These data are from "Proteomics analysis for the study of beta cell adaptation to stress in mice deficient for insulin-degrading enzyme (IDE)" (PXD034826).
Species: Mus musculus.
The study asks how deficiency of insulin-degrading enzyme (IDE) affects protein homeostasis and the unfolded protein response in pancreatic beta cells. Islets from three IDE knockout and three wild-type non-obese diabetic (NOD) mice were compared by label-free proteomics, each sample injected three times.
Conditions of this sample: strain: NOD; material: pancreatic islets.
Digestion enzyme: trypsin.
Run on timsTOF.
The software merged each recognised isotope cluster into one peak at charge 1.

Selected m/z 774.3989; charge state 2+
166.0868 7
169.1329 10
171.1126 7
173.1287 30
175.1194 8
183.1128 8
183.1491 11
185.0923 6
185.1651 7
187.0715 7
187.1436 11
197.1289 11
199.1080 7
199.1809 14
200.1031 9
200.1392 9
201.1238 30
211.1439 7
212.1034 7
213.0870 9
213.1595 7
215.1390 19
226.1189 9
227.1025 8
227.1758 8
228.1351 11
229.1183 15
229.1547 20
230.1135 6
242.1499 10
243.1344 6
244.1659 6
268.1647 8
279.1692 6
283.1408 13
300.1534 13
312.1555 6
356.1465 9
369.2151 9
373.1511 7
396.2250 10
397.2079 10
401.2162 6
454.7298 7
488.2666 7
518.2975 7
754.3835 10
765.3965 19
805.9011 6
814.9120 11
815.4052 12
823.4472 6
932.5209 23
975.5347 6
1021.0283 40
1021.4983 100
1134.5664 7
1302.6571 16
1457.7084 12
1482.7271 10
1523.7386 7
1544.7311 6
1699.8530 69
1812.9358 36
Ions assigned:
y9: 1021.4983
y10 +I: 1134.5664
b2 +QA: 200.1031
b3-H2O: 283.1408
b4-H2O: 396.2250
b4-NH3: 397.2079
prec-H2O^2+: 765.3965
Ranked matches:
1. QATLIPDDLFDATK, 0.60
2. other, 0.40